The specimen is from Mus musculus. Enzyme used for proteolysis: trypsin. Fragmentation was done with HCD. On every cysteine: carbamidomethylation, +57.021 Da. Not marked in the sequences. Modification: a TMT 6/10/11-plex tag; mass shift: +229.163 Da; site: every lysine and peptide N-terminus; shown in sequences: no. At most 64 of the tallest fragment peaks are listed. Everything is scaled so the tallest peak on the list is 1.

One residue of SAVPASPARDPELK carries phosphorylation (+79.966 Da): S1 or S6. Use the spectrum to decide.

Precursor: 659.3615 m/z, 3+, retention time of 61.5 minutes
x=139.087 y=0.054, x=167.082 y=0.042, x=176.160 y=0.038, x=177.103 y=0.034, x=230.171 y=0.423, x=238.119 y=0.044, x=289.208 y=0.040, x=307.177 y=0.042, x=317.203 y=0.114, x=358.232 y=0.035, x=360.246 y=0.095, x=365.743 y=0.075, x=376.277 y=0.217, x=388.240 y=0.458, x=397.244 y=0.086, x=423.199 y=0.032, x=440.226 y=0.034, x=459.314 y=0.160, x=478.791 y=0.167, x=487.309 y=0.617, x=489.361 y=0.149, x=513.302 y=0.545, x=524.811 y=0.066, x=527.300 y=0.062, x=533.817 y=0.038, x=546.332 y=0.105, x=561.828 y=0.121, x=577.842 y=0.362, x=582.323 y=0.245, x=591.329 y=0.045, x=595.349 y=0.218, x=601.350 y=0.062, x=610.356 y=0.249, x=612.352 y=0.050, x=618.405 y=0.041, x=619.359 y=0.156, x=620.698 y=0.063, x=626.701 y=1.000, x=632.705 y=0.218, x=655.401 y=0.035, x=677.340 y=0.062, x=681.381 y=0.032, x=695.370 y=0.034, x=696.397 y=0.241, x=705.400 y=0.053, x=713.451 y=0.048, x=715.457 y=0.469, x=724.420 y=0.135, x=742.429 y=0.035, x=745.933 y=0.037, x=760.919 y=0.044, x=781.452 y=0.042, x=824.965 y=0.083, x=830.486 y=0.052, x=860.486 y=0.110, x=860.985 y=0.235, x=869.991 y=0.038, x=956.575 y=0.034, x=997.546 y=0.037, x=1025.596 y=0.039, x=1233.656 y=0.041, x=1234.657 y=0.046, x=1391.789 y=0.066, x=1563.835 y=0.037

The modification lies on S6, hence SAVPAS[Phospho]PARDPELK. The observation of b_1 at 317.203, b_2 at 388.240 and b_3 at 487.309 is consistent with S6 and inconsistent with S1.

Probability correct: 0.99
Matched peaks:
376.277 y_1
489.361 y_2
618.405 y_3
715.457 y_4
358.232 y_4²⁺
830.486 y_5
577.842 y_8²⁺
317.203 b_1
388.240 b_2
487.309 b_3
655.401 b_5
612.352 y_9-H3PO4²⁺
1391.789 y_11-H3PO4
696.397 y_11-H3PO4²⁺
745.933 y_12-H3PO4²⁺
781.452 y_13-H3PO4²⁺
724.420 b_6-H3PO4
524.811 b_9-H3PO4²⁺
582.323 b_10-H3PO4²⁺
695.370 b_12-H3PO4²⁺
289.208 a_1
360.246 a_2
459.314 a_3
626.701 p-H3PO4³⁺
440.226 PARD internal
230.171 intact tag